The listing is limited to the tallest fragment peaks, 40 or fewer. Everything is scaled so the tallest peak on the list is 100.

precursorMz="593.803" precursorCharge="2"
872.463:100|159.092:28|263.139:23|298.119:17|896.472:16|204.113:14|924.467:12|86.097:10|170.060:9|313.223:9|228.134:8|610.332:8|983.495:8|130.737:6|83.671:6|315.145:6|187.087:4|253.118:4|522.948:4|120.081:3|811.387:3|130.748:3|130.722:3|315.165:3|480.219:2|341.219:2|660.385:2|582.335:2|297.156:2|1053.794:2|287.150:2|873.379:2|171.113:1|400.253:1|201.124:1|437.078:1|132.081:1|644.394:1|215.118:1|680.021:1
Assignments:
y7	872.463
immonium W	159.092
y2	263.139
b2-17	298.119
a7	896.472
b7	924.467
immonium L/I	86.097
int. PDRQI	610.332
y8-17	983.495
b2	315.145
immonium F	120.081
b6	811.387
y5	660.385
a2	287.150
Proposed peptide: WQPDRQIPF - secure
Molecular formula: C56H79N15O14; Cleavages seen: 4 of 8; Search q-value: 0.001; From protein: Fragile X messenger ribonucleoprotein 1 (FMR1, Q06787); Residues: 36-44; Taxon: Homo sapiens; Order taken from the database: W1-Q2, P3-D4, R5-Q6, P8-F9

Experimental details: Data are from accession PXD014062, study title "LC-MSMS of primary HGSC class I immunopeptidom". Derived from Homo sapiens. The sample: material: ovarian tumor tissue; clinical group: high-grade serous ovarian carcinoma; extract: MHC class I immunoprecipitated peptides (W6/32). No protease digestion was performed before the peptides were measured. Measurements were performed with Q Exactive HF as the instrument.